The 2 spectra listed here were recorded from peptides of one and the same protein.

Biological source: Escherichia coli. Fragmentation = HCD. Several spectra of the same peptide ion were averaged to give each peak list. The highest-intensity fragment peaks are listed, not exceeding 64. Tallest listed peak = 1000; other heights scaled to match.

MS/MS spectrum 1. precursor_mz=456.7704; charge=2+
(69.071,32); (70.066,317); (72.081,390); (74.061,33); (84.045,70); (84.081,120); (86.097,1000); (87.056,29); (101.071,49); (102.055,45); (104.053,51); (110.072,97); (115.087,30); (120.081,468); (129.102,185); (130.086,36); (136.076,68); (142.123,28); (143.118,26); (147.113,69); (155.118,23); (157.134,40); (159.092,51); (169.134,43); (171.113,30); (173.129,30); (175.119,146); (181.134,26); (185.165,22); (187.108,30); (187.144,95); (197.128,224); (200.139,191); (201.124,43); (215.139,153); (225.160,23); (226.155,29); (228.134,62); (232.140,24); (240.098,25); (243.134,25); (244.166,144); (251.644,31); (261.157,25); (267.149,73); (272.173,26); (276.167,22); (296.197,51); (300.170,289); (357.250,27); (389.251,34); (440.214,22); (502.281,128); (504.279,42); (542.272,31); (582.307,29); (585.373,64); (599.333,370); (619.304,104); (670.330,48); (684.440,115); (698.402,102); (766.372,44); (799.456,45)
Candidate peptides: {"ITVPPMVR": "99%"}
Explained peaks: imm(L/I) = 86.097 | imm(V) = 72.081 | y5 = 599.333 | imm(P) = 70.066 | y5 2+ = 300.170 | b2-H2O = 197.128 | b2 = 215.139 | y1 = 175.119 | y4 = 502.281 | y6 = 698.402 | a2 = 187.144 | imm(M) = 104.053 | b3-H2O = 296.197 | y7 = 799.456 | internal TV = 201.124 | imm(T) = 74.061 | y4 2+ = 251.644 | internal TV-CO = 173.129 | y5-NH3 = 582.307 | y4-NH3 2+ = 243.134

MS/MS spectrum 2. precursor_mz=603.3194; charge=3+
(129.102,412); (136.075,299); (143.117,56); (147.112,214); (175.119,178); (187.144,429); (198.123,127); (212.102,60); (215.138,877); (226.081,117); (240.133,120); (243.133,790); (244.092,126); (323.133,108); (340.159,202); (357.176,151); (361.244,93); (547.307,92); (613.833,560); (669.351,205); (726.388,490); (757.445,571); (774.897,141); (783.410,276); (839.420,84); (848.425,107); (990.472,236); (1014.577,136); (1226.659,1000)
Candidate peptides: {"IENPQPDEKPLGETLK": "99%"}
Explained peaks: y11 = 1226.659 | a2 = 215.138 | b2 = 243.133 | y7 = 757.445 | y11 2+ = 613.833 | y13 2+ = 726.388 | y1-H2O = 129.102 | y14 2+ = 783.410 | y1 = 147.112 | y12-NH3 2+ = 669.351 | internal NPQ = 340.159 | b3 = 357.176 | y9 = 1014.577 | internal EN = 244.092 | internal EN-H2O = 226.081 | y3 = 361.244 | y5 = 547.307 | y15-NH3 2+ = 839.420 | internal NP = 212.102

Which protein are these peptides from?
Translocation and assembly module subunit TamB (tamB, P39321).

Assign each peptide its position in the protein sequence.
IENPQPDEKPLGETLK (198-213), ITVPPMVR (955-962).

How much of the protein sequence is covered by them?
Sequence coverage: 24/1259 residues, 2%.